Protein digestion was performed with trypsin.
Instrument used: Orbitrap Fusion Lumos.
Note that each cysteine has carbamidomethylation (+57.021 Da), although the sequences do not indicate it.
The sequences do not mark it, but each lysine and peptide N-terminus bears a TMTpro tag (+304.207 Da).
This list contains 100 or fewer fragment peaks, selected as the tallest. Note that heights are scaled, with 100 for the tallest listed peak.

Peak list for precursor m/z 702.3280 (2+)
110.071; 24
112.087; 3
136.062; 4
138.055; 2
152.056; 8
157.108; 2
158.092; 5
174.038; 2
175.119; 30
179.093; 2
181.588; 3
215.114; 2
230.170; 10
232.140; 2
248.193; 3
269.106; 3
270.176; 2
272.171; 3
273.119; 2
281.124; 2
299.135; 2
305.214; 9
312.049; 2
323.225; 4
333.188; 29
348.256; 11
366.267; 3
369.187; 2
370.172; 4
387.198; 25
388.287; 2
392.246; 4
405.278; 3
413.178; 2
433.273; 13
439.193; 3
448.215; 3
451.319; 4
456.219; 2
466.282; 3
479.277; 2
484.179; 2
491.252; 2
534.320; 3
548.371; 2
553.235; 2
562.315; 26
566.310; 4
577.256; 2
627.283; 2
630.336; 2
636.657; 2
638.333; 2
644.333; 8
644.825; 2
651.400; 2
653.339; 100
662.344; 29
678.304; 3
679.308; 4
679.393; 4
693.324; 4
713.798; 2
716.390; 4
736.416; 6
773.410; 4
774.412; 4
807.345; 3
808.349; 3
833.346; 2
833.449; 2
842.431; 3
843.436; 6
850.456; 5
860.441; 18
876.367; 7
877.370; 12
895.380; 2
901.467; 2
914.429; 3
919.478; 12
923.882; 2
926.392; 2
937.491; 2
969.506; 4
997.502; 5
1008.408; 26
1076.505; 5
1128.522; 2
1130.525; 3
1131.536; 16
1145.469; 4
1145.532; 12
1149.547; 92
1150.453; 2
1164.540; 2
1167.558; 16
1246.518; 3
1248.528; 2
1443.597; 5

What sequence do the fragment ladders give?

Precursor: m/z 702.3280; charge: 2+; neutral mass: 1402.641 Da.

b-ion series, N-terminus onward, starting at 1.007 (a proton):
b1 392.246: +391.239 = S with the terminal +304.21
b2 479.277: +87.031 = S
b3 566.310: +87.033 = S
b4 679.393: +113.083 = L/I
b5 736.416: +57.023 = G
b6 850.456: +114.040 = N
The last b ion falls 535.18 short of MH+ minus water, which corresponds to a gap that this step does not resolve

Reading, N- to C-terminus: SSSLGN{535.18} (unresolved stretches are given as masses). L stands for leucine or isoleucine, which have the same mass.

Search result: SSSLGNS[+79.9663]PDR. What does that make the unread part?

535.18 Da is S[+79.9663]PDR, whose residues add up to 535.179.
Total: 1402.641 Da calculated, 1402.641 Da from the precursor.

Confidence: high, 99%
Annotated peaks:
ion	m/z
y1	175.119
y3	387.198
b1	392.246
b2	479.277
b3	566.310
b4	679.393
b5	736.416
b6	850.456
y1-H2O	157.108
y1-NH3	158.092
y2-NH3	273.119
y3-H2O	369.187
y3-NH3	370.172
y4-H3PO4	456.219
y6-H3PO4	627.283
y9-H3PO4	914.429
b7-H3PO4	919.478
a4	651.400
precursor-H3PO4++	653.339
precursor-H2O++	693.324
R-NH3 immonium	112.087
tag ion	305.214